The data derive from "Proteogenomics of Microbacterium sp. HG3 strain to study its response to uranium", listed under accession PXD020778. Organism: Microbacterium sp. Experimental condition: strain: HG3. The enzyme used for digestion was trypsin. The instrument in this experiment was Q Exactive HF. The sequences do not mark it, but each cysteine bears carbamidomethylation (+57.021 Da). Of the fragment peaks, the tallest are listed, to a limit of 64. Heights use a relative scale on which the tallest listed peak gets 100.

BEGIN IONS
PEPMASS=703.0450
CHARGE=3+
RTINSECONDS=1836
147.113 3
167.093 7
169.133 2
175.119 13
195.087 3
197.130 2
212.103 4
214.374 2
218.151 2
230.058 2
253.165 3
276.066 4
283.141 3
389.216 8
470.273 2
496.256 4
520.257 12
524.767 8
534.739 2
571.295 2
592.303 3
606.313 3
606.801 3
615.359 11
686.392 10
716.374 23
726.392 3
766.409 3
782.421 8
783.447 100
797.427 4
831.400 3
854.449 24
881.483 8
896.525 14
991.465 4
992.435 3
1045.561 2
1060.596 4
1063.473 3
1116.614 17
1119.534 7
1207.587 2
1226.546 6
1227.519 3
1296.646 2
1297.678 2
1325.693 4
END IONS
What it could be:
#1 LRAEQQAGHGYLPAGGNVLR: very strong, 99%
Modified residues: none
Chemical formula: C91H147N31O27
Theoretical neutral mass: 2106.1083 Da
Bond coverage: 11 of 19
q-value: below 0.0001
Order taken from the database: L1-E4, G15-L19
Assigned peaks:
167.093: int. GH-CO
175.119: y1
195.087: int. GH
253.165: b2-NH3
283.141: int. PAGG
470.273: b4
496.256: b9++
524.767: b10++
615.359: y6
686.392: y7
726.392: b6
783.447: y8
797.427: b7
854.449: b8
896.525: y9
1116.614: y11